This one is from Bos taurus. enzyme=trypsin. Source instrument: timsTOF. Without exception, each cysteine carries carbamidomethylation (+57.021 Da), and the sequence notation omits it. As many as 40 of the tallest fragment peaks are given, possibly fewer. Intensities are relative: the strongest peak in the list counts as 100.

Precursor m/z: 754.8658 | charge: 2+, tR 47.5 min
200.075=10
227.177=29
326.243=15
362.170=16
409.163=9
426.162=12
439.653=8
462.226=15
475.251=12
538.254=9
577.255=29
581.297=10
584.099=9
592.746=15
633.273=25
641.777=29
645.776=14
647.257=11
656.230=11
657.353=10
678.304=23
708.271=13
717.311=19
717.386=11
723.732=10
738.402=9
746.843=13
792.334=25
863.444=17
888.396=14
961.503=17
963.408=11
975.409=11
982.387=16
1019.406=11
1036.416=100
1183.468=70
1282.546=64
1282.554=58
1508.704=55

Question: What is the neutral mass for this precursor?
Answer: With 1.00728 as the proton mass, (m/z − 1.00728) × 2 = 1507.717 Da.

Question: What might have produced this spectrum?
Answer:
- IIVFDENTDEASR [very strong, 99%]

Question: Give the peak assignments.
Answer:
462.226  y4
577.255  y5
678.304  y6
792.334  y7
1036.416  y9
1183.468  y10
1282.554  y11
641.777  y11++
227.177  b2
326.243  b3
717.386  b6
1019.406  y9-NH3
633.273  y11-NH3++
362.170  VFD internal
475.251  IVFD internal

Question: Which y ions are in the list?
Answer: y4, y5, y6, y7, y9, y10 and y11.

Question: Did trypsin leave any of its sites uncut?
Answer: There are none.